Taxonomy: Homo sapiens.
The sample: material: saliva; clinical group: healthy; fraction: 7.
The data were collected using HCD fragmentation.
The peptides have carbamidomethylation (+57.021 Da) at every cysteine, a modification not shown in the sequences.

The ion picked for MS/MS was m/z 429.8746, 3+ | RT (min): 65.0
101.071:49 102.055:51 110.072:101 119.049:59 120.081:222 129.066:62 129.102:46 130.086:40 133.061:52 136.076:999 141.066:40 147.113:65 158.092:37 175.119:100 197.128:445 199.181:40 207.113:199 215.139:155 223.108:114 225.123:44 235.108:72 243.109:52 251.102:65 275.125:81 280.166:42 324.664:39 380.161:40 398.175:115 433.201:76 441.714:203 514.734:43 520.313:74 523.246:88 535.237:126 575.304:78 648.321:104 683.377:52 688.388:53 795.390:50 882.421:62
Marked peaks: 133.061 y1 +N, 398.175 y3 +HQ, 535.237 y4 +H, 648.321 y5 +L, 324.664 y5^2, 795.390 y6 +F, 882.421 y7 +S, 441.714 y7^2, 523.246 y8^2 +Y, 243.109 y2-18, 433.201 y7-17^2, 514.734 y8-17^2, 225.123 b2-18, 102.055 a1, 215.139 a2, 207.113 internal-SF-28, 223.108 internal-YS-28, 235.108 internal-SF, 251.102 internal-YS, 275.125 internal-HH, 101.071 immonium Q, 110.072 immonium H, 120.081 immonium F, 136.076 immonium Y
Top candidate: ELYSFLHHQN (confidence 0.99)
PTMs: none
Matched intensity: 71%
Bonds covered: 7 of 9
Source protein: Uridylate-specific endoribonuclease (ENDOU, P21128)
Location: 242-251
Precursor neutral mass: 1286.602 Da
Residues whose order the peaks leave open: E1-L2, H8-Q9